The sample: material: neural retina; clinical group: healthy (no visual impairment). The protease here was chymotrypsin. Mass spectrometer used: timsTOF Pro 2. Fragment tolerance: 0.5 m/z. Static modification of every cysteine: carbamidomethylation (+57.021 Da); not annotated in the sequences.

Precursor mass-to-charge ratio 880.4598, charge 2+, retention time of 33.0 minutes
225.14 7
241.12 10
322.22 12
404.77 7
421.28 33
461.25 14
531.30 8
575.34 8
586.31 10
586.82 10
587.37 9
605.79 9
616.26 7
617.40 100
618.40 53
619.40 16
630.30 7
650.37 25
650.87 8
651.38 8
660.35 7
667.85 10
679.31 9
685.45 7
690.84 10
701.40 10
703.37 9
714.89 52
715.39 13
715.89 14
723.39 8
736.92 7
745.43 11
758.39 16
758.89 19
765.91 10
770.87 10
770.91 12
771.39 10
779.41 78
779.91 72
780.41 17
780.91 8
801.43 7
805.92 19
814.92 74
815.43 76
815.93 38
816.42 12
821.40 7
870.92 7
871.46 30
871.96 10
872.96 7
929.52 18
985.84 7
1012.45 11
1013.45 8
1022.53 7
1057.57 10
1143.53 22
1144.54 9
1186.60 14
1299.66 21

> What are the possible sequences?
IAHVPVPSQQEIEEAL
How sure: confident

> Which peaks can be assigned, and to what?
b3 at 322.22, b4 at 421.28, y4 at 461.25, b6 at 617.40, b6 13C at 618.40, b12++ at 650.37, y6-H2O at 685.45, y6 at 703.37, b13++ at 714.89, b14++ or y14-H2O++ at 779.41, b8 at 801.43, b15++ or y15-H2O++ at 814.92, parent-H2O++ at 871.46, b9 at 929.52, b10 at 1057.57, y10 at 1143.53, y10 13C at 1144.54, b11 at 1186.60, b12 at 1299.66

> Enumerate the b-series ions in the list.
b3, b4, b6, b8, b9, b10, b11, b12 and b13.